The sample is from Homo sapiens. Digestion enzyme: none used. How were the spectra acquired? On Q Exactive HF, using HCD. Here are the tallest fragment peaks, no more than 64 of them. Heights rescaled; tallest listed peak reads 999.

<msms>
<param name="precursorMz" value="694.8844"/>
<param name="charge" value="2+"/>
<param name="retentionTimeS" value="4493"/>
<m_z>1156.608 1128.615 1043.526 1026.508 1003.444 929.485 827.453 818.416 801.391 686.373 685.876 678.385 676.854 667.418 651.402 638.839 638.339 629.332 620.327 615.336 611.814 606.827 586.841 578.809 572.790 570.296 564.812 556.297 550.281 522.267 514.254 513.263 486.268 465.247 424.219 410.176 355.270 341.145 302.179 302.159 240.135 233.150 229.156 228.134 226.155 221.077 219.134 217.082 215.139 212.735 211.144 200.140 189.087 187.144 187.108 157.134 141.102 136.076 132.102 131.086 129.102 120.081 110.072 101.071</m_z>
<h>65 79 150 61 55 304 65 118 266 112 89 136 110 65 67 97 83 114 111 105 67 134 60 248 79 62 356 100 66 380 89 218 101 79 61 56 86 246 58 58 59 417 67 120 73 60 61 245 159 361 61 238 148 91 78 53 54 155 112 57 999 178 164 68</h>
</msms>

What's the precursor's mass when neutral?
1387.754 Da, obtained as 2 × (m/z − 1.00728).

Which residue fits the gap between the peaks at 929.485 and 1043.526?
Between the peaks lies a gap of 114.041, matching asparagine (N), for which the residue mass is 114.043.

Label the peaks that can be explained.
132.102: y1
189.087: a2
215.139: y2-H2O
217.082: b2
233.150: y2
465.247: b7²⁺
486.268: b4
513.263: b8-H2O²⁺
522.267: b8²⁺
570.296: b9-NH3²⁺
578.809: b9²⁺
586.841: y9²⁺
620.327: b10-H2O²⁺
629.332: b10²⁺
685.876: parent-H2O²⁺
686.373: parent-NH3²⁺
801.391: b6
929.485: b7
1026.508: b8-NH3
1043.526: b8
1128.615: a9
1156.608: b9

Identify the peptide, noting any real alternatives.
SEIRWEKNITL (high, 99%)

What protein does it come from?
Single-stranded DNA-binding protein 2 (SSBP2, P81877), residues 44 to 54; number of other genes with the same peptide: 2.